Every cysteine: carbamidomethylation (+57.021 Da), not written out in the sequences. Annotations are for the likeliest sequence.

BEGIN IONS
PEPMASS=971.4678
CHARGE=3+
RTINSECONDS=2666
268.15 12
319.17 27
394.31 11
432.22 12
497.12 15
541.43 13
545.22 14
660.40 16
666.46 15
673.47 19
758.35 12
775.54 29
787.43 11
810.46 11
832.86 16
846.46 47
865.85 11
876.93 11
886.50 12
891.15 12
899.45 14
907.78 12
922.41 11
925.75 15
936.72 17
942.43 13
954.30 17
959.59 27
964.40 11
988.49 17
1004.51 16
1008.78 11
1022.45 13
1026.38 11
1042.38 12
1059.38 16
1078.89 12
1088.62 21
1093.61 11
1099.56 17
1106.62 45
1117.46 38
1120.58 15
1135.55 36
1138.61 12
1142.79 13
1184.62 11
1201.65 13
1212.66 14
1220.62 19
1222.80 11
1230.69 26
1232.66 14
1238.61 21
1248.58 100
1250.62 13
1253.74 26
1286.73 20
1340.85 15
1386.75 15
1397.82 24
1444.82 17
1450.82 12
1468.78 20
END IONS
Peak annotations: 319.17 y3 +N(+0.98)GK | 432.22 y4 +L | 660.40 y6 +DL | 775.54 y7 +D | 846.46 y8 +A | 959.59 y9 +L | 1106.62 y10 +F | 1253.74 y11 +F | 1340.85 y12 +S | 1397.82 y13 +G | 1468.78 y14 +A | 832.86 y16^2 +PV | 1022.45 b9 | 1135.55 b10 +L | 1248.58 b11 +L | 673.47 b12^2 +P | 1444.82 b13 +V | 1184.62 b22^2 | 1088.62 y10-18 | 1450.82 y14-18 | 1004.51 b9-18 | 1117.46 b10-18 | 1230.69 b11-18 | 1220.62 a11 | 758.35 b14^2 or y7-17
Peptide: EMGYGEHMSLLPVAGSFFLADDLLN(+0.98)GK (95%)
PTMs: deamidation on N25 | Molecular formula: C131H198N30O41S2 | Calculated monoisotopic mass: 2911.3772 Da | Precursor error: +1.5 ppm | Cleavages seen: 16 of 26 | Neutral mass: 2911.382 Da | Order not shown by the fragments: E1-S9, N25-K27

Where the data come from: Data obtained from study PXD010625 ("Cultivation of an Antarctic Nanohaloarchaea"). The enzyme used for digestion was trypsin. Data acquired on Orbitrap Fusion Lumos. Fragment masses are of low resolution, good to about 0.5 m/z.